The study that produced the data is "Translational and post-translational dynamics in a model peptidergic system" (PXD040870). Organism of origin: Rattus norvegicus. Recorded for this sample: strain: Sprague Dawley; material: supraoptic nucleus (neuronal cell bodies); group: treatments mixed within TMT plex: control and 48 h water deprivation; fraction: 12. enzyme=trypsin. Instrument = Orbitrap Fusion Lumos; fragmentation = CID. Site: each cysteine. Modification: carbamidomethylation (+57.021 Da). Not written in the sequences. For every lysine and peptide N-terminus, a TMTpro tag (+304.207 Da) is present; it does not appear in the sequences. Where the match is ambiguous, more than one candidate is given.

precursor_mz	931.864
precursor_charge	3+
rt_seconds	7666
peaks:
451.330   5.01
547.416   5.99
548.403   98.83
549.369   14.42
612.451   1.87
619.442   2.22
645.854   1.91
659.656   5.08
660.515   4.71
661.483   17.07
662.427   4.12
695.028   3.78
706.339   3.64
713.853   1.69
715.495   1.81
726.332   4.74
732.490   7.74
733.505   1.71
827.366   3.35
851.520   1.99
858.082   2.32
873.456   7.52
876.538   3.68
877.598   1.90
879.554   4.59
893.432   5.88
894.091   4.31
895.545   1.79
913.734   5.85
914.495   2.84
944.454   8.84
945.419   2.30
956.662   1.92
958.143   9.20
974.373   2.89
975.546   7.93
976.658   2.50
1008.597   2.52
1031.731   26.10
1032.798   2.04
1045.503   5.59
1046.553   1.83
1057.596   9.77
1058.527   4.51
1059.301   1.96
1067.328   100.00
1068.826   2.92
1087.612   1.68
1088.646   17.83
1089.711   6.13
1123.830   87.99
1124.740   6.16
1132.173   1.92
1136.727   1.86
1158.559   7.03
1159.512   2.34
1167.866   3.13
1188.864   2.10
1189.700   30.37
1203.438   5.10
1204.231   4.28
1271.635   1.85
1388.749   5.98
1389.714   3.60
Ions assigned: 451.330 is y1, 661.483 is y3, 732.490 is y4, 879.554 is y5, 1008.597 is y6, 975.546 is b6, 1088.646 is b7, 1189.700 is b8, 715.495 is y4-NH3, 733.505 is y4+i
Candidate: LGCQIVLTPELEGAEFALPK
Confidence: 90%
Chemical formula: C115[13C]14H211N25[15N]4O36S; Observed mass: 2792.570 Da; Residues whose order the peaks leave open: L1-V6, P9-A14, L18-P19